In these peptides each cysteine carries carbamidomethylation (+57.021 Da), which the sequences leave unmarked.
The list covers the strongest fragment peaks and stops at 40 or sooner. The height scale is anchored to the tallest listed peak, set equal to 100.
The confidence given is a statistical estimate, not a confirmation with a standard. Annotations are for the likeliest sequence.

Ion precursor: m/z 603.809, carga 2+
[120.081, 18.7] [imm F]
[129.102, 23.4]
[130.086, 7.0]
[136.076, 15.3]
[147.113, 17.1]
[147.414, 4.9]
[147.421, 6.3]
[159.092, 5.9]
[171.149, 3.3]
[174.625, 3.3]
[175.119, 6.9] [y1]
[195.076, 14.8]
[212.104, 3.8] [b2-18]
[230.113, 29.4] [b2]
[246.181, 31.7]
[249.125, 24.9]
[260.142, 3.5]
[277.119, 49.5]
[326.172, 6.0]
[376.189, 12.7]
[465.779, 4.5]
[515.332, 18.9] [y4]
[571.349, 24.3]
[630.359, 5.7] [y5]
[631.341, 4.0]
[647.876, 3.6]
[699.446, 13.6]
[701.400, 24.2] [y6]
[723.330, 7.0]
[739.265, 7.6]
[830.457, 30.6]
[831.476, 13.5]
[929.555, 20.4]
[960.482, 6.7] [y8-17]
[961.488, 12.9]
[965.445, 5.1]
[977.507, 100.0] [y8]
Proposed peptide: TQFEADILNR - almost certain
Monoisotopic mass: 1205.6041 Da
Backbone bonds with an ion: 5 of 9
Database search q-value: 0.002
Residues whose order the peaks leave open: T1-Q2, F3-E4, I7-N9

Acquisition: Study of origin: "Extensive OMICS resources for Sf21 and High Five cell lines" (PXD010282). Species listed for the study: Spodoptera frugiperda and Trichoplusia ni. Experimental condition: strain: High Five; material: cells; extract: tryptic peptides, high pH reversed-phase prefractionated; method: MaxQuant Andromeda peak list, HCD FTMS. Cleaved with trypsin. Note that fragments of known charge are reported as if singly charged.